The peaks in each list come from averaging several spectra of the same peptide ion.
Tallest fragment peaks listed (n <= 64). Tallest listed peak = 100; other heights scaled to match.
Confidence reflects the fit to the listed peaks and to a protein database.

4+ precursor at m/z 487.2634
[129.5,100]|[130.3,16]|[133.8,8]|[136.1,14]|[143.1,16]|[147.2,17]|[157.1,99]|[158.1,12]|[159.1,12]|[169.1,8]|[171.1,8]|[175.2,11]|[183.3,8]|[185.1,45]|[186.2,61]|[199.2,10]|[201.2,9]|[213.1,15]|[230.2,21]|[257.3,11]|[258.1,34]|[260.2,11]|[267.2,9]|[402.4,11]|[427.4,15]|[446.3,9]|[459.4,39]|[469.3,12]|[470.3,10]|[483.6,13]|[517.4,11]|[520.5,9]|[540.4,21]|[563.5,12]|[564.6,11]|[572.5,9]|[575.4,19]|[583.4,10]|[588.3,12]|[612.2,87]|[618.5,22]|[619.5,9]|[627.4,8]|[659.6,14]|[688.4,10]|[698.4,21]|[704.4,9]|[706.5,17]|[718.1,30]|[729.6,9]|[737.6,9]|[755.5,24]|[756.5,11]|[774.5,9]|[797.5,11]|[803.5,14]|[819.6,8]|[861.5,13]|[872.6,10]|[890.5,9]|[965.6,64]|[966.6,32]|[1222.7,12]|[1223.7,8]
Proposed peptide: ALAAGKPDPC[Carbamidomethyl]PLHTAWLK (almost certain)
Modified residues: carbamidomethylation on C10 | Theoretical neutral mass: 1945.0244 Da | Bonds covered: 11 of 17
Ion assignments:
  147.2 y1
  157.1 a2
  159.1 W immonium
  185.1 b2
  260.2 y2
  402.4 b9-H2O^2 or y10-H2O^3
  446.3 y3
  517.4 y4
  563.5 y9^2
  612.2 y10^2
  618.5 y5
  619.5 y5+i
  706.5 b8-H2O or b14-H2O^2
  718.1 y12^2
  755.5 y6
  756.5 y6+i
  803.5 b9-H2O
  872.6 y16-H2O^2
  965.6 y8
  966.6 y8+i
  1222.7 y10
  1223.7 y10+i

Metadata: The analysed material came from Zea mays. Fragmentation | HCD. Expect fragment mass errors of up to 0.5 m/z.